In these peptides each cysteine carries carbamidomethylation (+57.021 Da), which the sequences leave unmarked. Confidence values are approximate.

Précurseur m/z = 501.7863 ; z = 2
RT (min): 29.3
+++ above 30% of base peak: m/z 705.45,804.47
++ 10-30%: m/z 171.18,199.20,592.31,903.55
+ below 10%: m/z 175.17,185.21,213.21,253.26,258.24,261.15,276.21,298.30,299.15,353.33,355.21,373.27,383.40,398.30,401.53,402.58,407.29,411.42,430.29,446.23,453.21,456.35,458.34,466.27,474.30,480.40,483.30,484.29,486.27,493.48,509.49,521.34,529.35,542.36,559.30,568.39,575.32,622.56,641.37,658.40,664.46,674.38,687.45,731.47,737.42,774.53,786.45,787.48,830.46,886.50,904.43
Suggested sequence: VVVLANMEK (confidence 0.99)
Elemental formula: C44H79N11O13S | Monoisotopic mass: 1001.5580 Da | Error: +0.1 ppm | Explained intensity: 77% | Bonds covered: 7 of 8 | Observed mass: 1001.558 Da | Order not fixed by the main ion series: E8-K9
Peak identities: 171.18 a2 | 199.20 b2 | 276.21 y2 | 298.30 b3 | 407.29 y3 | 521.34 y4 | 592.31 y5 | 705.45 y6 | 787.48 y7-NH3 | 804.47 y7 | 903.55 y8 | 904.43 y8 iso1

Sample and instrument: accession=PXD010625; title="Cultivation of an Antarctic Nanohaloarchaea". Conditions of this sample: run type: fraction series; organism: Candidatus Nanohaloarchaeum antarcticus with Halorubrum lacusprofundi (enrichment co-culture); material: cells (whole cell protein extract); extract: SDS-PAGE gel slice, in-gel trypsin digest; fraction: gel slice 95-175 kDa. Digestion enzyme: trypsin. Spectra from Orbitrap Fusion Lumos. Fragment masses are of low resolution, good to about 0.5 m/z.